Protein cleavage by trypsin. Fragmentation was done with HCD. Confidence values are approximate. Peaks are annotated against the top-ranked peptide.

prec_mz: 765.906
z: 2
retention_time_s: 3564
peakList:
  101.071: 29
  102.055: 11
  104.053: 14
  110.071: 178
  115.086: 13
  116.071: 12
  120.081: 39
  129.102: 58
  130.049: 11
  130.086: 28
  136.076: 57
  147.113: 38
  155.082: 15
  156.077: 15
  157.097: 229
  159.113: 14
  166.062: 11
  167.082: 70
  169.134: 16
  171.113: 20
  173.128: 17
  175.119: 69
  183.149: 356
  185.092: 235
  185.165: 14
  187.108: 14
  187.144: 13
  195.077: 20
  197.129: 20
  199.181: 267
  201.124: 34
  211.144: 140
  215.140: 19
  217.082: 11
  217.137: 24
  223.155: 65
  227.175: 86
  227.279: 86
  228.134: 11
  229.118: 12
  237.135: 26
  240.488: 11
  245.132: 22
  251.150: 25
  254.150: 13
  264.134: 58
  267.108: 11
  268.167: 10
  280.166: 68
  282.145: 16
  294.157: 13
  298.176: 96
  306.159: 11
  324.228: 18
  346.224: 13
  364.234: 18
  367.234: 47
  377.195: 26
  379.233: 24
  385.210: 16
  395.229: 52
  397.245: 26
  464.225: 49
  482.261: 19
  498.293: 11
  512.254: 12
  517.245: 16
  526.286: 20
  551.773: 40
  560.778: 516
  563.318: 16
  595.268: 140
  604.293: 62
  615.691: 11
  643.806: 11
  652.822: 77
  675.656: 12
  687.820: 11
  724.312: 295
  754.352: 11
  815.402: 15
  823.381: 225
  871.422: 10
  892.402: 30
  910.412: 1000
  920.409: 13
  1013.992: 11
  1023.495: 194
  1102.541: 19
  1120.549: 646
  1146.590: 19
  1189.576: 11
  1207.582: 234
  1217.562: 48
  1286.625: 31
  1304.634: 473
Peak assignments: y1+ = 175.119, y2+ = 306.159, y3+ = 377.195, y4+ = 464.225, y5+ = 595.268, y6+ = 724.312, y7+ = 823.381, y8+ = 910.412, y9+ = 1023.495, y9++ = 512.254, y10+ = 1120.549, y10++ = 560.778, y11+ = 1207.582, y11++ = 604.293, y12+ = 1304.634, y12++ = 652.822, b2+ = 227.175, b3+ = 324.228, y8-H2O+ = 892.402, y10-H2O+ = 1102.541, y10-H2O++ = 551.773, y11-H2O+ = 1189.576, y12-H2O+ = 1286.625, a2+ = 199.181, internal PS-CO = 157.097, internal SV-CO = 159.113, internal PS-H2O = 167.082, internal IS-CO = 173.128, internal LP-CO = 183.149, internal PS = 185.092, internal SV = 187.108, internal IS = 201.124, internal LP = 211.144, internal VE = 229.118, internal PSP-H2O = 264.134, internal LPS-H2O = 280.166, internal PSP = 282.145, internal LPS = 298.176, internal SPIS = 385.210, internal LPSP = 395.229, internal PISV = 397.245, internal PSPIS = 482.261, internal PISVE = 526.286, imm. E = 102.055, imm. M = 104.053
Top hit: LLPSPISVEMSAMR
Match confidence: 99%
Modified residues: none
Elemental formula: C66H115N17O20S2
Matched intensity: 83%
Bond coverage: 12 of 13
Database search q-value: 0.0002
Observed mass: 1529.797 Da
Order not fixed by the main ion series: none